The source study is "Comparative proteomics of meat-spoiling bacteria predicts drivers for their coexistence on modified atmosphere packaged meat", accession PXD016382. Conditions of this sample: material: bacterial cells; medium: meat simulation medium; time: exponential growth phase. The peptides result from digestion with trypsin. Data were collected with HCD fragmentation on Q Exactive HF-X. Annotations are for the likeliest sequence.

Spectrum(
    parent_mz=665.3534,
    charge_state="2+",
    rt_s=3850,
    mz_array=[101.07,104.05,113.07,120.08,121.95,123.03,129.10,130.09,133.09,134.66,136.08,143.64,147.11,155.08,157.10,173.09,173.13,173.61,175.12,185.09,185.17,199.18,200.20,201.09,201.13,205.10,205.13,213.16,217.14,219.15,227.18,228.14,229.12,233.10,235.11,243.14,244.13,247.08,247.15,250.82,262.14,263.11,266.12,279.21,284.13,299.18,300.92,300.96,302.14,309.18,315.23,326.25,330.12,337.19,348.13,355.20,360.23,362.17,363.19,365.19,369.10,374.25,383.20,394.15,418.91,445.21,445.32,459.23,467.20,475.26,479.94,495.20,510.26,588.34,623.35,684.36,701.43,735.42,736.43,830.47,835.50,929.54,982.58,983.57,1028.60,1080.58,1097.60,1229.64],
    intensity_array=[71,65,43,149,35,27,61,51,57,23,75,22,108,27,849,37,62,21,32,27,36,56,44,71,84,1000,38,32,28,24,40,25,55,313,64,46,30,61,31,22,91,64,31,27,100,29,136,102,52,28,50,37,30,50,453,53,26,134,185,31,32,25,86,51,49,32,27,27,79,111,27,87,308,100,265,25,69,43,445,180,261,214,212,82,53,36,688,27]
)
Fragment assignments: 104.05 imm(M); 120.08 imm(F); 129.10 y1-18; 130.09 y1-17; 147.11 y1; 185.17 VL-28 internal; 199.18 LL-28 internal; 205.10 a2; 213.16 VL internal; 219.15 FV-28 internal; 227.18 LL internal; 233.10 b2; 235.11 DF-28 internal; 244.13 y2-18; 247.08 MD internal; 247.15 FV internal; 262.14 y2; 263.11 DF internal; 326.25 VLL internal; 330.12 b3-18; 348.13 b3; 360.23 FVL internal; 362.17 DFV internal; 363.19 y3; 374.25 LLF internal; 394.15 MDF internal; 467.20 a4; 475.26 DFVL internal; 495.20 b4; 510.26 y4; 623.35 y5; 736.43 y6; 835.50 y7; 982.58 y8; 1080.58 y9-17; 1097.60 y9
Match: TMDFVLLFTDK (very high)
PTMs: none | Elemental formula: C62H96N12O18S | Precursor mass error: +17.8 ppm | Matched intensity: 61% | Source protein: DNA topoisomerase 4 subunit A (parC, A0A1D2L5Y2) | Position in protein: 548-558 | Species: Brochothrix thermosphacta | Termini: one end was not made by the enzyme | Order taken from the database: T1-M2